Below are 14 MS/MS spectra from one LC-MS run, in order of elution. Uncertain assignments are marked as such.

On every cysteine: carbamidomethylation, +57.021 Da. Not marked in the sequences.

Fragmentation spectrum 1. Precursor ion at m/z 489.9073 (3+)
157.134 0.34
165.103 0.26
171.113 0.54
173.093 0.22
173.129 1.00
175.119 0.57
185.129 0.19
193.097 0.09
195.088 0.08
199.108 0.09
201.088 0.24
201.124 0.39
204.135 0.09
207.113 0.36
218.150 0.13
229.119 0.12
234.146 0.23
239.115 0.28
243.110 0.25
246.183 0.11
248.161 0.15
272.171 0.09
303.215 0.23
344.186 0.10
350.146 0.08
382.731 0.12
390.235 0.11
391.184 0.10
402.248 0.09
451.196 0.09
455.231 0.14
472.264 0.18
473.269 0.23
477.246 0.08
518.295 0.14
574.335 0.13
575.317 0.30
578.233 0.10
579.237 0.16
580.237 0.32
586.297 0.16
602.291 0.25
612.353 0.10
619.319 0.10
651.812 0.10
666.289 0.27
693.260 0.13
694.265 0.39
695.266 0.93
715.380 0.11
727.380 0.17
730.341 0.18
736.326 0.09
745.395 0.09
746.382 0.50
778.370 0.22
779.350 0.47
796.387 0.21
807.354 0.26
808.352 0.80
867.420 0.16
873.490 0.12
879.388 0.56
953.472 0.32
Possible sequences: {"GDSKVENYGGAGVSK": 0.90}
Error: -0.0 ppm
Bonds covered: 5 of 14
Fragment matches: 575.317 is y_7, 234.146 is y_2, 730.341 is b_7, 518.295 is y_6, 390.235 is y_4

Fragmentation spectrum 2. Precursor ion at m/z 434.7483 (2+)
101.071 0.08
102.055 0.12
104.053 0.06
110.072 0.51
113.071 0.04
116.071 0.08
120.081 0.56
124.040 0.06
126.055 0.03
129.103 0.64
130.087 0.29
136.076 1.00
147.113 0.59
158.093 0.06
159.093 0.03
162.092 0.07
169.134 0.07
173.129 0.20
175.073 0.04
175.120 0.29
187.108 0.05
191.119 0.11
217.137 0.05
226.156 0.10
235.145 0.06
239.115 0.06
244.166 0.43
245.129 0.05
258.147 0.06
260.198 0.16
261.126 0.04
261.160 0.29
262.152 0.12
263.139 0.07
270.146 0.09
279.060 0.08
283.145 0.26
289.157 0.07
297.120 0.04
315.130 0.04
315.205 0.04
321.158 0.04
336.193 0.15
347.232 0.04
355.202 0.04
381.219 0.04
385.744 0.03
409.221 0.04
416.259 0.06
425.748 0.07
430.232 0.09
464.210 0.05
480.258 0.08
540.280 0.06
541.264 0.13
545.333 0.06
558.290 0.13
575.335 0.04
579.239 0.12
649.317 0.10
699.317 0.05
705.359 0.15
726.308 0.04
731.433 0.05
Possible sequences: {"HTGLALEK": 0.98}
Error: +0.7 ppm
Bonds covered: 5 of 7
Fragment matches: 129.103 is y_1-H2O, 147.113 is y_1, 110.072 is immonium H, 130.087 is y_1-NH3, 102.055 is immonium E, 480.258 is b_5, 425.748 is parent-H2O^2+, 258.147 is y_2-H2O, 239.115 is b_2, 731.433 is y_7, 575.335 is b_6-H2O, 409.221 is b_4

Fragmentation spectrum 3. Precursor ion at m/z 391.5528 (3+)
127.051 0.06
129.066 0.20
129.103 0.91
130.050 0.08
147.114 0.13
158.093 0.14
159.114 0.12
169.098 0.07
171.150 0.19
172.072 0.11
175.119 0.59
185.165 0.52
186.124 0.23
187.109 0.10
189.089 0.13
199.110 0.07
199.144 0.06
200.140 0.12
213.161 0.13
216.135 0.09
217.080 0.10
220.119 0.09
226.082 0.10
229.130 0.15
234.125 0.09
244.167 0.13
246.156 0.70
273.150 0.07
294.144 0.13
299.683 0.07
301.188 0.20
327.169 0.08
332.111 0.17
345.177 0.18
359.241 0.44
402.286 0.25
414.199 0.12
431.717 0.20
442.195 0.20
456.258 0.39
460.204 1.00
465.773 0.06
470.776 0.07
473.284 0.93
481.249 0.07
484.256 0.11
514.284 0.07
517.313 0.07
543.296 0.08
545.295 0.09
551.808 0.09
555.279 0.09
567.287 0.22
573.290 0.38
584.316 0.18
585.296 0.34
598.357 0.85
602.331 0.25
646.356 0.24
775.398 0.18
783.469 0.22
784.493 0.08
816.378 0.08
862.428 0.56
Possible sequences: {"AGNFGKPSIGPK": 0.90}
Error: +1.4 ppm
Bonds covered: 7 of 11
Fragment matches: 129.103 is y_1-H2O, 598.357 is y_6, 783.469 is y_8, 301.188 is y_3, 129.066 is b_2, 244.167 is y_2, 147.114 is y_1, 226.082 is b_3-NH3, 299.683 is y_6^2+, 514.284 is y_10-NH3^2+, 465.773 is y_9^2+
Likely also present: KSEDIENLAR, charge 3, m/z 392.21; its peaks: 175.119 is y_1, 216.135 is b_2, 246.156 is y_2, 345.177 is b_3, 359.241 is y_3, 460.204 is b_4, 473.284 is y_4, 573.290 is b_5, 602.331 is y_5, 816.378 is b_7

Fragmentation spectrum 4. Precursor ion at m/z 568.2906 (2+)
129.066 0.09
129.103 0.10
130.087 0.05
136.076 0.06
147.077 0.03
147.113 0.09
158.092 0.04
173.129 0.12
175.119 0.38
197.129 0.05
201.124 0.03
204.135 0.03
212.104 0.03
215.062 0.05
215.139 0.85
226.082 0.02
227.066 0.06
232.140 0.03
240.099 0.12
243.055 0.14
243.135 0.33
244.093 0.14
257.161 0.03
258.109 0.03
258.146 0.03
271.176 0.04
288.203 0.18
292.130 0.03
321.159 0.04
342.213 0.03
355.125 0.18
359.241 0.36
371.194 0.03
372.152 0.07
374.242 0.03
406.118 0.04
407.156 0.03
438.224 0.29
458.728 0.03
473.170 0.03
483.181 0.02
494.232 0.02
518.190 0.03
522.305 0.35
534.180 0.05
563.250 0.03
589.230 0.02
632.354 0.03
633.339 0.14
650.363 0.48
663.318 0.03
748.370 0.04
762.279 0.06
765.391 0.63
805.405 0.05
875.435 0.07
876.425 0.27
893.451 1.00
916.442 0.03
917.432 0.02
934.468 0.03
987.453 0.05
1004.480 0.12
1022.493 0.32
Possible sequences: {"LEQDQYALR": 0.99}
Error: -0.3 ppm
Bonds covered: 8 of 8
Fragment matches: 893.451 is y_7, 215.139 is a_2, 765.391 is y_6, 650.363 is y_5, 175.119 is y_1, 359.241 is y_3, 522.305 is y_4, 243.135 is b_2, 1022.493 is y_8, 438.224 is y_7-H2O^2+, 876.425 is y_7-NH3, 288.203 is y_2, 244.093 is int QD, 633.339 is y_5-NH3, 1004.480 is y_8-H2O, 240.099 is int EQ-H2O, 875.435 is y_7-H2O, 372.152 is int QDQ, 136.076 is immonium Y, 271.176 is y_2-NH3, 748.370 is y_6-NH3, 158.092 is y_1-NH3, 371.194 is b_3, 258.109 is int EQ, 342.213 is y_3-NH3, 292.130 is int QY, 407.156 is int DQY

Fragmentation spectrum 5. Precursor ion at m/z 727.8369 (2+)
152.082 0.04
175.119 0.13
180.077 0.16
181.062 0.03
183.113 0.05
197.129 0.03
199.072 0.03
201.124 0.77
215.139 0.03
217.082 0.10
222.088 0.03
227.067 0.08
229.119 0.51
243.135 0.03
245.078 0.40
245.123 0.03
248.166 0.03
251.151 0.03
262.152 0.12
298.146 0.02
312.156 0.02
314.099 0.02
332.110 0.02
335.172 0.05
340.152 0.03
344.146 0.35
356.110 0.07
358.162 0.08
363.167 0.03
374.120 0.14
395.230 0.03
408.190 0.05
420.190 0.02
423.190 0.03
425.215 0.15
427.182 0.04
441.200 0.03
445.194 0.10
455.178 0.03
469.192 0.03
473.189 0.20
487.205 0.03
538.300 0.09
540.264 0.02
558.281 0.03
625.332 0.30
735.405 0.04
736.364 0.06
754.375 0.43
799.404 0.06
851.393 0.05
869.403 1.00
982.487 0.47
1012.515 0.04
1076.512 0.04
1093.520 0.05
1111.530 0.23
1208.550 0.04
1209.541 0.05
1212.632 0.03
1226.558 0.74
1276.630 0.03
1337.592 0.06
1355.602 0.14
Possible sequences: {"VEDEIDESLYSR": 0.99}
Error: +1.4 ppm
Bonds covered: 11 of 11
Fragment matches: 869.403 is y_7, 201.124 is a_2, 1226.558 is y_10, 229.119 is b_2, 982.487 is y_8, 754.375 is y_6, 245.078 is int ED, 344.146 is b_3, 625.332 is y_5, 1111.530 is y_9, 473.189 is b_4, 425.215 is y_3, 1355.602 is y_11, 374.120 is int EDE, 175.119 is y_1, 262.152 is y_2, 445.194 is a_4, 217.082 is int ES, 538.300 is y_4, 227.067 is int ED-H2O, 358.162 is int DEI, 356.110 is int EDE-H2O, 736.364 is y_6-H2O, 1337.592 is y_11-H2O, 1093.520 is y_9-H2O, 851.393 is y_7-H2O, 1209.541 is y_10-NH3, 408.190 is y_3-NH3, 1208.550 is y_10-H2O, 199.072 is int ES-H2O, 245.123 is y_2-NH3, 487.205 is int EDEI, 455.178 is b_4-H2O, 340.152 is int DEI-H2O, 243.135 is int EI, 215.139 is int EI-CO, 314.099 is int DES-H2O, 332.110 is int DES

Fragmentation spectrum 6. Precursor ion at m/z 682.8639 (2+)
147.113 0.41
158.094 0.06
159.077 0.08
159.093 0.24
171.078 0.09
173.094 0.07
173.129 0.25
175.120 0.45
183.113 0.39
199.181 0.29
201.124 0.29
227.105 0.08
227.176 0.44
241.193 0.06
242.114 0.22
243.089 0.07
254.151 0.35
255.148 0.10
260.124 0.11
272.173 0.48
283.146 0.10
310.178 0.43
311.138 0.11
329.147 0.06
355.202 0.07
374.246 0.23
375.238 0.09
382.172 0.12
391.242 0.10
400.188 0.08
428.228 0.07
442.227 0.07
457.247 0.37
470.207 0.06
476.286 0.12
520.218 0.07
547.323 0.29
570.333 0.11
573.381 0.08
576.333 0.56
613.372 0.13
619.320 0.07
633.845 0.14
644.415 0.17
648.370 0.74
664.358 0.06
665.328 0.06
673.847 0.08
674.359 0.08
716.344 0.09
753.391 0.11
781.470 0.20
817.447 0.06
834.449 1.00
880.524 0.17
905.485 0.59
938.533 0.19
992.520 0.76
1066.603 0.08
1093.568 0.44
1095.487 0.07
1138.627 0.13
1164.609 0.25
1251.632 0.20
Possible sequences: {"LSATSAWTATTVR": 0.99}
Error: +2.7 ppm
Bonds covered: 11 of 12
Fragment matches: 834.449 is y_7, 992.520 is y_9, 648.370 is y_6, 905.485 is y_8, 175.120 is y_1, 1093.568 is y_10, 183.113 is b_2-H2O, 254.151 is b_3-H2O, 547.323 is y_5, 201.124 is b_2, 1164.609 is y_11, 173.129 is a_2, 159.093 is immonium W, 242.114 is int SAT-H2O, 1251.632 is y_12, 476.286 is y_4, 260.124 is int SAT, 375.238 is y_3, 674.359 is parent-NH3^2+, 159.077 is int SA, 442.227 is b_5-H2O, 355.202 is b_4-H2O, 173.094 is int AT, 158.094 is y_1-NH3

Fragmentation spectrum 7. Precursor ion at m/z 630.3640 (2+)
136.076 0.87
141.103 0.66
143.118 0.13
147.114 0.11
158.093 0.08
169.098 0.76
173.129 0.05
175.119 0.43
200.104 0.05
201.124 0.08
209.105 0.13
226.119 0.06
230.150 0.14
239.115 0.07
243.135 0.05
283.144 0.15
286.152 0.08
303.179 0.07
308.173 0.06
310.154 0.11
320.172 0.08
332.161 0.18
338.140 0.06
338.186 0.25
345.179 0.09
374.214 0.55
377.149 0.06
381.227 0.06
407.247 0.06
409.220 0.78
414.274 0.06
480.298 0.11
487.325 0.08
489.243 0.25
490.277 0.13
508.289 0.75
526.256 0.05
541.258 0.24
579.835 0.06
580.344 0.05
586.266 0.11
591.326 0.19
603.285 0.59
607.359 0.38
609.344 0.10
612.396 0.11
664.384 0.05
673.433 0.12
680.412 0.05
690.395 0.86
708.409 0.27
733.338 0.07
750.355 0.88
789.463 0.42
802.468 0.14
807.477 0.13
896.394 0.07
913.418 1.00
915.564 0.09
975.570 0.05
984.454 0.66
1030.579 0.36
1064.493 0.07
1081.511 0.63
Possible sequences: {"TKDIESVLGGLK": 0.90}
Error: +0.1 ppm
Bonds covered: 7 of 11
Fragment matches: 1030.579 is y_10, 230.150 is b_2, 802.468 is y_8, 673.433 is y_7, 147.114 is y_1, 915.564 is y_9, 345.179 is b_3, 487.325 is y_5, 579.835 is y_11^2+

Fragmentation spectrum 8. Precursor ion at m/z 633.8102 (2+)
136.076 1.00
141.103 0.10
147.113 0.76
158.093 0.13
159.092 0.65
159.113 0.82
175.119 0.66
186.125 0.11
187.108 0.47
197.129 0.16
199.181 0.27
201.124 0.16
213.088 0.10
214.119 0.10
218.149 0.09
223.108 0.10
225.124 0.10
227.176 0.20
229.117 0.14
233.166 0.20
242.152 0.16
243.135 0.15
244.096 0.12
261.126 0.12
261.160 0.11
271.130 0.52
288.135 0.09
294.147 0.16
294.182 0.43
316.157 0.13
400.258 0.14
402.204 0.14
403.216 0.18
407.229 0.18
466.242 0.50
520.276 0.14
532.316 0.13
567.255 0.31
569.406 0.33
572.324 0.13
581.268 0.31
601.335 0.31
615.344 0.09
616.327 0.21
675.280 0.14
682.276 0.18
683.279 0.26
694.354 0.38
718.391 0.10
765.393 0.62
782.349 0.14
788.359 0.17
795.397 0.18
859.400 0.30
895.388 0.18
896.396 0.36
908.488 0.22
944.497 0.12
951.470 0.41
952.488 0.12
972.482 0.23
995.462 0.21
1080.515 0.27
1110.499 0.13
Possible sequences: {"SVEWAIDAGYR": 0.99}
Error: +1.4 ppm
Bonds covered: 7 of 10
Fragment matches: 136.076 is immonium Y, 159.113 is a_2, 175.119 is y_1, 159.092 is immonium W, 765.393 is y_7, 466.242 is y_4, 187.108 is b_2, 951.470 is y_8, 694.354 is y_6, 581.268 is y_5, 1080.515 is y_9, 158.093 is y_1-NH3, 244.096 is int DAG

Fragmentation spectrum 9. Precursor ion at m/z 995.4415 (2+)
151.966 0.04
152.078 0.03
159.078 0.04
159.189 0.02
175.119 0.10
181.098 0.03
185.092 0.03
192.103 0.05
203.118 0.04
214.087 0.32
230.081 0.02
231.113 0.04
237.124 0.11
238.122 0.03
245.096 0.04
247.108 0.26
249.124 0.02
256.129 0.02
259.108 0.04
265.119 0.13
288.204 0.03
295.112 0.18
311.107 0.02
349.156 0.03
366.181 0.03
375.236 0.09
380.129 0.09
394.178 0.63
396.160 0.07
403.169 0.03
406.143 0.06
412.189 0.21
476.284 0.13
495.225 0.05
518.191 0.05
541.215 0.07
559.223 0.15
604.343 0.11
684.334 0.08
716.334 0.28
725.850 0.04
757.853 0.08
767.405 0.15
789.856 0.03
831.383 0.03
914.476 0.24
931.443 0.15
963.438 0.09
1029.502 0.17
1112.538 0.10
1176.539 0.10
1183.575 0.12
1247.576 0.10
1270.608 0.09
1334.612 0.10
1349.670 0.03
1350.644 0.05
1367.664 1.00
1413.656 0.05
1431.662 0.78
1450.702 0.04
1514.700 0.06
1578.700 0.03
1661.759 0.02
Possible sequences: {"YTFM[+15.9949]PSAM[+15.9949]DFYQTSLR": 0.99}
Error: +1.8 ppm
Bonds covered: 14 of 15
Fragment matches: 1367.664 is y_12-CH4SO, 1431.662 is y_12, 394.178 is b_3-H2O, 716.334 is y_12^2+, 247.108 is b_2-H2O, 914.476 is y_7, 412.189 is b_3, 295.112 is int FM[+15.9949], 1029.502 is y_8, 559.223 is b_4, 767.405 is y_6, 476.284 is y_4, 265.119 is b_2, 1183.575 is y_10-CH4SO, 604.343 is y_5, 237.124 is a_2, 1176.539 is y_9, 1112.538 is y_9-CH4SO, 175.119 is y_1, 1334.612 is y_11, 1247.576 is y_10, 1270.608 is y_11-CH4SO, 963.438 is parent-CH4SO^2+, 375.236 is y_3, 684.334 is y_12-CH4SO^2+, 757.853 is y_13-CH4SO^2+, 396.160 is int TFM[+15.9949], 541.215 is b_4-H2O, 1514.700 is y_13-CH4SO, 518.191 is int PSAM[+15.9949]D, 1413.656 is y_12-H2O, 495.225 is b_4-CH4SO, 231.113 is int TF-H2O, 159.078 is int SA, 245.096 is int M[+15.9949]P, 789.856 is y_13^2+, 185.092 is int PS, 288.204 is y_2, 1578.700 is y_13, 256.129 is int PSA, 249.124 is int TF, 1661.759 is y_14-CH4SO

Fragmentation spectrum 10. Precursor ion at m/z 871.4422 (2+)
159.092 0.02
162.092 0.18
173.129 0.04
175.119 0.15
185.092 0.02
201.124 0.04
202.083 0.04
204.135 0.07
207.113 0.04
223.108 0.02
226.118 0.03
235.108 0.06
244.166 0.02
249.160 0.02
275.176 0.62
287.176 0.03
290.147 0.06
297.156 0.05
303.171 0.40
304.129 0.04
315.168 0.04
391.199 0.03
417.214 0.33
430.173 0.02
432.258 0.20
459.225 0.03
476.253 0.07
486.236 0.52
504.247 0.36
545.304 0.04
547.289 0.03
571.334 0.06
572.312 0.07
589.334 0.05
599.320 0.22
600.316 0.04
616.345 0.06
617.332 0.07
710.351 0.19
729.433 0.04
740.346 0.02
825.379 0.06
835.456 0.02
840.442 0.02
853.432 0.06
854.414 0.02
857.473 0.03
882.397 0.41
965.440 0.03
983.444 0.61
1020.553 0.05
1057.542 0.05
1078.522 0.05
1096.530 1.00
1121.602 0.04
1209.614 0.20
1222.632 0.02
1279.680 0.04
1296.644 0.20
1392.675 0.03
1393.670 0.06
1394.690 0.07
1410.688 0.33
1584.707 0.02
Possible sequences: {"FSIDGTTYQLANNIGK": 0.90}
Error: +0.9 ppm
Bonds covered: 11 of 15
Fragment matches: 599.320 is y_6-NH3, 1394.690 is y_13, 204.135 is y_2, 616.345 is y_6, 235.108 is b_2, 1020.553 is y_9, 729.433 is y_7, 207.113 is a_2, 545.304 is y_5, 1121.602 is y_10, 1279.680 is y_12, 857.473 is y_8, 1222.632 is y_11, 840.442 is y_8-NH3

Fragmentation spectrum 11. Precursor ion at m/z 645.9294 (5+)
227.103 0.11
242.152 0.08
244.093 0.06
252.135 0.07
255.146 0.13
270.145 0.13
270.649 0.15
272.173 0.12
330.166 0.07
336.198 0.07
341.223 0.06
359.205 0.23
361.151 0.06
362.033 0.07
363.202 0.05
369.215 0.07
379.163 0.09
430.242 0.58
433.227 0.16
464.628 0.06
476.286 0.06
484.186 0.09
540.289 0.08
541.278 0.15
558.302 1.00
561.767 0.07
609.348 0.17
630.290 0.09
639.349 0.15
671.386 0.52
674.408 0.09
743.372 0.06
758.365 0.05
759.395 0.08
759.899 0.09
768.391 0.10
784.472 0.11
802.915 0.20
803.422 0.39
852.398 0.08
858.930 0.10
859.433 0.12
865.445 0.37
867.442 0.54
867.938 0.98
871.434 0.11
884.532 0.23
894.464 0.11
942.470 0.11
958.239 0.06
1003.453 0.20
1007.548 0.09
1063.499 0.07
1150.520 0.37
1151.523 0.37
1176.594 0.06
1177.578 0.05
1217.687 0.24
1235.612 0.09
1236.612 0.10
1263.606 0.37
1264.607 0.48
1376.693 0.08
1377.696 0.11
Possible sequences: {"YTHLDIAGAAGSPPCEPTAVPILSLCHLHK": 0.60, "other": 0.40}
Fragment matches: 1217.687 is y_10, 609.348 is y_10^2+, 871.434 is b_8, 942.470 is b_9, 894.464 is y_7, 1236.612 is b_13-H2O, 1007.548 is y_8, 630.290 is b_5, 743.372 is b_6
Likely also present: SLESWRDEFLIQASPR, charge 3, m/z 645.33; its peaks: 272.173 is y_2, 330.166 is b_3, 359.205 is y_3, 430.242 is y_4, 558.302 is y_5, 671.386 is y_6, 784.472 is y_7, 1003.453 is b_8, 1150.520 is b_9, 1263.606 is b_10, 1376.693 is b_11

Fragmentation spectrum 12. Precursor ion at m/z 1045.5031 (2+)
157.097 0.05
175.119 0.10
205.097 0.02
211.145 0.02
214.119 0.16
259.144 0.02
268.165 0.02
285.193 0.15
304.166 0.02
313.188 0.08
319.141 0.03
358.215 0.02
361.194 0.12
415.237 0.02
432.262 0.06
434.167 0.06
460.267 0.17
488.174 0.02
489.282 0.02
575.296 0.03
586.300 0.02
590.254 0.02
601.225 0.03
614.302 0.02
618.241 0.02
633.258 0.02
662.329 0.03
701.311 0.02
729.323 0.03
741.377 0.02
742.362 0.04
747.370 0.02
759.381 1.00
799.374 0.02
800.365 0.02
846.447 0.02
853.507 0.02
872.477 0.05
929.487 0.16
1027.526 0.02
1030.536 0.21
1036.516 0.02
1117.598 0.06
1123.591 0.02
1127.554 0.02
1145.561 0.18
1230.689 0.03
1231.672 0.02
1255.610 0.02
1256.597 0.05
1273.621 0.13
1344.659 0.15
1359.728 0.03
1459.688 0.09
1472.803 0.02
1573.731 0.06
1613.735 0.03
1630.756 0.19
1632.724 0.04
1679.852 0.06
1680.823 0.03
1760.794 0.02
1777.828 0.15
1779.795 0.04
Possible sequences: {"GVGVFGNDAQDTGIPSDVWR": 0.99}
Error: +2.5 ppm
Bonds covered: 15 of 19
Fragment matches: 759.381 is y_6, 1030.536 is y_9, 1145.561 is y_10, 460.267 is y_3, 214.119 is b_3, 929.487 is y_8, 1344.659 is y_12, 285.193 is a_4, 1777.828 is y_16, 1273.621 is y_11, 175.119 is y_1, 1459.688 is y_13, 313.188 is b_4, 1573.731 is y_14, 434.167 is int FGND, 1256.597 is y_11-NH3, 157.097 is b_2, 729.323 is b_8-NH3, 662.329 is y_5, 575.296 is y_4, 319.141 is int FGN, 800.365 is b_9-NH3, 304.166 is int GVF, 1127.554 is y_10-H2O, 741.377 is y_6-H2O, 1760.794 is y_16-NH3, 205.097 is int FG, 268.165 is int GIP, 1255.610 is y_11-H2O, 211.145 is int IP, 799.374 is b_9-H2O

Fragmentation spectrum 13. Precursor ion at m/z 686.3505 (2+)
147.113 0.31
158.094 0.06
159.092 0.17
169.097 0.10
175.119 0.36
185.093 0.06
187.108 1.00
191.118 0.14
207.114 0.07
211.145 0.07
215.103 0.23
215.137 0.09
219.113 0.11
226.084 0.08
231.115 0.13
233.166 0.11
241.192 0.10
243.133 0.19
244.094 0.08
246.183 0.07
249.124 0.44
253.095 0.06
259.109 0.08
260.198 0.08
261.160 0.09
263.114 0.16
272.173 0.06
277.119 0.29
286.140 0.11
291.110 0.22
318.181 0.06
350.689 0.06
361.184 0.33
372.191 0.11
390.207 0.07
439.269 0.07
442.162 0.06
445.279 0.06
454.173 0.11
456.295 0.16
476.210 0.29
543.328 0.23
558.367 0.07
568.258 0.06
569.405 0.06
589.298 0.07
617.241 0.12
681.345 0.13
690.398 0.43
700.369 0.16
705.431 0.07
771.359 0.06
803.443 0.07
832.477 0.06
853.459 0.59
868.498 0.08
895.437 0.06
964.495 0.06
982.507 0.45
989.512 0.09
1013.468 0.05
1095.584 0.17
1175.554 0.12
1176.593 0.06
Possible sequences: {"EFLEYFSPAIR": 0.99}
Error: -0.4 ppm
Bonds covered: 8 of 10
Fragment matches: 853.459 is y_7, 982.507 is y_8, 249.124 is a_2, 690.398 is y_6, 175.119 is y_1, 277.119 is b_2, 543.328 is y_5, 1095.584 is y_9, 456.295 is y_4, 372.191 is b_3-H2O, 259.109 is b_2-H2O, 439.269 is y_4-NH3, 390.207 is b_3, 964.495 is y_8-H2O, 158.094 is y_1-NH3, 1013.468 is b_8

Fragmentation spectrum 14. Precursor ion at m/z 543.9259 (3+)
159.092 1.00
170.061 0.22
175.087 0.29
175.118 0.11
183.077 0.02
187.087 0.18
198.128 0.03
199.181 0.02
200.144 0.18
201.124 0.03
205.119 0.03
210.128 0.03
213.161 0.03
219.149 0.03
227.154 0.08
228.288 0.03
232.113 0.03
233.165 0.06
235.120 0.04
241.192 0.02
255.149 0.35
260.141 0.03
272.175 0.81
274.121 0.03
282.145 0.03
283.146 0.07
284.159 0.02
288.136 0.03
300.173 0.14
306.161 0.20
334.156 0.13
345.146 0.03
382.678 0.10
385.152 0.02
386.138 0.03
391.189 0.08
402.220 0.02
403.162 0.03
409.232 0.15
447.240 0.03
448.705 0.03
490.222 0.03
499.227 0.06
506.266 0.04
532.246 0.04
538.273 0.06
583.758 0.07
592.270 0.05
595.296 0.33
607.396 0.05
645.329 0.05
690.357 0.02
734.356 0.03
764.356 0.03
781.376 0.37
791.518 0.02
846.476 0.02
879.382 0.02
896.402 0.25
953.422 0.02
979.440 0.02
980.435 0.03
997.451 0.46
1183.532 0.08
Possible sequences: {"WLFWTDWGEHPR": 0.99}
Error: +2.1 ppm
Bonds covered: 10 of 11
Fragment matches: 159.092 is immonium W, 272.175 is y_2, 997.451 is y_8, 781.376 is y_6, 255.149 is y_2-NH3, 595.296 is y_5, 896.402 is y_7, 306.161 is int FW-CO, 409.232 is y_3, 300.173 is b_2, 334.156 is int FW, 175.118 is y_1, 382.678 is y_6-NH3^2+, 1183.532 is y_9, 391.189 is y_6^2+, 583.758 is y_9-NH3^2+, 499.227 is y_8^2+, 538.273 is y_4, 592.270 is y_9^2+, 235.120 is int HP, 288.136 is int WT, 447.240 is b_3, 980.435 is y_8-NH3, 403.162 is int WTD, 260.141 is int WT-CO, 764.356 is y_6-NH3, 490.222 is y_8-H2O^2+, 205.119 is y_3^2+, 448.705 is y_7^2+, 979.440 is y_8-H2O, 385.152 is int WTD-H2O, 879.382 is y_7-NH3

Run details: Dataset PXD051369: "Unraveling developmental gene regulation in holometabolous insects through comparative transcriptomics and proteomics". The sample material stems from Bombyx mori. Conditions of this sample: material: whole animal; time: pupa, day 3 post-pupation; stage: pupa. The sample was digested using trypsin. Spectra were recorded on Orbitrap Exploris 480 using HCD fragmentation.